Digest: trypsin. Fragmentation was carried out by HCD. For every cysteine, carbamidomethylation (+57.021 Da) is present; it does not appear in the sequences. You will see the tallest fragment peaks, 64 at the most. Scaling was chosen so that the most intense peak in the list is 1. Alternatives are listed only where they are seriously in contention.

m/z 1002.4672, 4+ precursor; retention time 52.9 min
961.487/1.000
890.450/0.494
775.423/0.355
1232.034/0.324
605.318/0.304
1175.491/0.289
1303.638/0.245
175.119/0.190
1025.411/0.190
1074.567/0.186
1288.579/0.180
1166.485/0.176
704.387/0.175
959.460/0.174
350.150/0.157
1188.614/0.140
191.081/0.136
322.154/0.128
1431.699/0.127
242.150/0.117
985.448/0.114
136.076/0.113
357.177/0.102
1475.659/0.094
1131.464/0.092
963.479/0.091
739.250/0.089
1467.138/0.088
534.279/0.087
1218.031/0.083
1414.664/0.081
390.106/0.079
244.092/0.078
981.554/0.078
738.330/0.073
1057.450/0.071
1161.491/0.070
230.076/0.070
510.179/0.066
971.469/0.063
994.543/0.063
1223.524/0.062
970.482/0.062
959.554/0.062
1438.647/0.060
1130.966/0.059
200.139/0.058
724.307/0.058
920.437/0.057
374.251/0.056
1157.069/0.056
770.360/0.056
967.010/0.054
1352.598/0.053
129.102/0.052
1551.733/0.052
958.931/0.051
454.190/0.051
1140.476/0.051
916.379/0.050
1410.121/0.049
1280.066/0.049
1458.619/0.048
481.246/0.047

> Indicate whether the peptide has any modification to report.
No, there is none to report.

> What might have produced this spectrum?
YWCNDGKTPGAVNACHLSCSALLQDNIADAVACAKR - very strong

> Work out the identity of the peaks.
- 136.076: immonium Y
- 175.119: y1
- 200.139: internal-AK
- 230.076: internal-ND
- 242.150: internal-LQ
- 244.092: internal-QD
- 322.154: a2
- 350.150: b2
- 357.177: internal-LQD
- 374.251: y3
- 390.106: internal-CND
- 481.246: y9^2
- 510.179: b3
- 534.279: y4
- 605.318: y5
- 704.387: y6
- 739.250: b5
- 775.423: y7
- 890.450: y8
- 916.379: b16^2
- 961.487: y9
- 1025.411: b8
- 1074.567: y10
- 1130.966: b20-H2O^2
- 1131.464: b20-NH3^2
- 1157.069: y21^2
- 1166.485: b21-H2O^2
- 1175.491: b21^2
- 1188.614: y11
- 1223.524: b22-NH3^2
- 1232.034: b22^2
- 1280.066: b23-NH3^2
- 1288.579: b23^2
- 1303.638: y12
- 1352.598: b24^2
- 1410.121: b25^2
- 1431.699: y13
- 1458.619: b26-NH3^2
- 1467.138: b26^2

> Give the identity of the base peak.
The peak at m/z 961.487 comes from y9, that is, the last 9 residues (ADAVACAKR), charge 1+.

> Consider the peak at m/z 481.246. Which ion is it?
That peak, m/z 481.246, is y9^2: the last 9 residues (ADAVACAKR), charge 2+.